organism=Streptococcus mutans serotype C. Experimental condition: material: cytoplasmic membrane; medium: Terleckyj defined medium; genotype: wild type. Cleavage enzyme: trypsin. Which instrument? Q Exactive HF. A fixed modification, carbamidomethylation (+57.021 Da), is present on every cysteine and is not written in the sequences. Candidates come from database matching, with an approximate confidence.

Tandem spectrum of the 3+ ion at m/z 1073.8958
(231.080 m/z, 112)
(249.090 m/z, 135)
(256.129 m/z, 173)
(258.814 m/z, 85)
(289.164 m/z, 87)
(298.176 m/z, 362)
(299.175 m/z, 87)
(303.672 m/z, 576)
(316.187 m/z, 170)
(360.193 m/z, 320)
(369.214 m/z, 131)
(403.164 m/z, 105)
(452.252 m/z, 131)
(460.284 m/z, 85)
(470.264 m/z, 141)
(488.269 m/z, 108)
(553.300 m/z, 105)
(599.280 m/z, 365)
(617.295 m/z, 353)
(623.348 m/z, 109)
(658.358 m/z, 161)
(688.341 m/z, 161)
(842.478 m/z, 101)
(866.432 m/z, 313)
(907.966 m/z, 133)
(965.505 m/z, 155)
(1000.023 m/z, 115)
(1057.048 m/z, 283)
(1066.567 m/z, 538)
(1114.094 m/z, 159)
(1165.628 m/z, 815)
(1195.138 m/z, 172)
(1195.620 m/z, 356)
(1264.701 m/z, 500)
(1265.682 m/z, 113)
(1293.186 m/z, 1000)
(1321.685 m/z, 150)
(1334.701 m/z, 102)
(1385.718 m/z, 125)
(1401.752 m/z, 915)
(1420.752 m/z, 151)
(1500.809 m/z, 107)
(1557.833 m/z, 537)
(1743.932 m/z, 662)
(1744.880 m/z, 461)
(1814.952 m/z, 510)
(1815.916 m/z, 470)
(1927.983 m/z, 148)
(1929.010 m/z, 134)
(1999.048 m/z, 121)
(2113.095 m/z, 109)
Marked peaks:
y24 2+ 1293.186
y12 1401.752
y10 1165.628
y16 1743.932
y5-NH3 2+ 303.672
y9 1066.567
y14 1557.833
y17 1814.952
y11 1264.701
b3-H2O 298.176
b6-H2O 617.295
PVY internal 360.193
y7 866.432
y20 2+ 1057.048
y22 2+ 1195.138
b3 316.187
PVYLNA internal 658.358
y8 965.505
b5-H2O 470.264
TM[Oxidation] internal 249.090
y17 2+ 907.966
b4-H2O 369.214
y19 1999.048
y19 2+ 1000.023
TM[Oxidation]-H2O internal 231.080
y5 623.348
y20 2113.095
b5 488.269
y13 1500.809
y4 460.284
Assignment: TLTATM[Oxidation]PVYLNALAGEGVHVVTVNEYLATR - 99%
PTMs: oxidation on M6 | Chemical formula: C143H231N37O45S | Share of listed intensity explained: 72% | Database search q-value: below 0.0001 | Protein's organism: Streptococcus mutans | Measured neutral mass: 3218.666 Da | Order not shown by the fragments: T1-T3, A4-T5, P7-V8, Y9-L10, A12-L13, G15-E16, N24-E25, L27-R30